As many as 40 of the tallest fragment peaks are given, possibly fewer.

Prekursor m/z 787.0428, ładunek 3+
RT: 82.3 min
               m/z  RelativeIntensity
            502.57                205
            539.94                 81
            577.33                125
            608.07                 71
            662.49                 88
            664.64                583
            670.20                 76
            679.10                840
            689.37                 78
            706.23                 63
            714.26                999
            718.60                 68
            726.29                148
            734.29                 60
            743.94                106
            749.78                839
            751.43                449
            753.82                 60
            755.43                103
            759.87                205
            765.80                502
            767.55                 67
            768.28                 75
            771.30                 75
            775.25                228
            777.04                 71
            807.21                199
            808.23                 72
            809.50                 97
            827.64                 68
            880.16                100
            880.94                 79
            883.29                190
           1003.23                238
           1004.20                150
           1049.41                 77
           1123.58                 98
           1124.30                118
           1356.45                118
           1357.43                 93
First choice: (+229.16)-GIYVM(+15.99)ESDDTPVTESDLSR - 90%
Modifications: a TMT 6/10/11-plex tag on the N-terminus and oxidation on M5; Molecular formula: C96[13C]4H160N23[15N]O39S; Explained intensity: 32%; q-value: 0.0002; Species: Homo sapiens; Precursor neutral mass: 2358.107 Da; Order not fixed by the main ion series: G1-V4, E6-T10, P11-V12, S15-L17, S18-R19
Identified fragments:
  679.10 b10^2+
  1003.23 y9
  502.57 y9^2+
  807.21 y7
  1004.20 y9 isotope
  577.33 y5
  1356.45 b10
  809.50 b5
  1357.43 b10 isotope
  662.49 b4
  689.37 y6-NH3
  1049.41 b17^2+
  808.23 y7 isotope
  777.04 b12^2+
  827.64 b13^2+
  706.23 y6

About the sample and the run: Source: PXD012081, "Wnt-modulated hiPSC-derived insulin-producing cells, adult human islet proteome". Sampled organism(s): Homo sapiens. The sample: run type: fraction series; material: hiPSC-derived pancreatic endocrine cells and adult pancreatic islets (mixed in TMT pool); extract: basic pH reversed-phase peptide fraction. The digestion used trypsin. Measured on Orbitrap Fusion (CID). Fragment m/z values are accurate only to about 0.5.